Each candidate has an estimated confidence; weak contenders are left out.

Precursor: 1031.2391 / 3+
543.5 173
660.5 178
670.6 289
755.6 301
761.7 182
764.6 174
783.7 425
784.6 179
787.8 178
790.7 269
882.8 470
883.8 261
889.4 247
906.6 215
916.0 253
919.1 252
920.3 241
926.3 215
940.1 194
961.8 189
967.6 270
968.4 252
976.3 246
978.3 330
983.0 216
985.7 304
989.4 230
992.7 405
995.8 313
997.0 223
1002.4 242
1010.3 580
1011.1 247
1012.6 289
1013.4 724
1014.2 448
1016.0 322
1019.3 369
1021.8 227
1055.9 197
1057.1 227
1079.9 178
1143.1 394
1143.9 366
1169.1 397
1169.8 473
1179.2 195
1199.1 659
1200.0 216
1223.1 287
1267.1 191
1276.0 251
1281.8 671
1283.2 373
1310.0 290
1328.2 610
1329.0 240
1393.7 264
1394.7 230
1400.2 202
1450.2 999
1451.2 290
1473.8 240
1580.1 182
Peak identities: 1281.8 b_12, 1199.1 y_12, 1328.2 y_13, 1019.3 y_20^2, 755.6 b_7, 1310.0 y_13-H2O, 1223.1 b_24^2, 790.7 b_15^2, 976.3 b_19^2, 1329.0 y_13+i, 1200.0 y_12+i, 1055.9 b_10, 1580.1 b_15, 761.7 y_7, 543.5 b_5
Proposed sequence: DADQIIVDNALINIANAEGIPAVIIAFAVK
P(correct): 90%
Modifications: none; Chemical formula: C140H231N35O43; Monoisotopic mass: 3090.6965 Da; Precursor mass error: -0.3 ppm; Explained intensity: 25%; Bonds covered: 10 of 29; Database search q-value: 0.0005; Precursor neutral mass: 3090.695 Da

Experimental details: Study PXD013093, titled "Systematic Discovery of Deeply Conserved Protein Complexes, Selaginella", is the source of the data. The sample material stems from Selaginella moellendorffii. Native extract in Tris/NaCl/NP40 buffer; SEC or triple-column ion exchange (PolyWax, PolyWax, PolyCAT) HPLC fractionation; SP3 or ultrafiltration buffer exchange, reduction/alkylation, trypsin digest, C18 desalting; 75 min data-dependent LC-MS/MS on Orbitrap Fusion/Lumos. Sample details: run type: fraction series; material: green tissue; extract: native protein extract, size exclusion chromatography; fraction: SEC fraction 20. The proteins underwent trypsin digestion. Instrument = Orbitrap Fusion Lumos. Fragment tolerance: 0.5 m/z.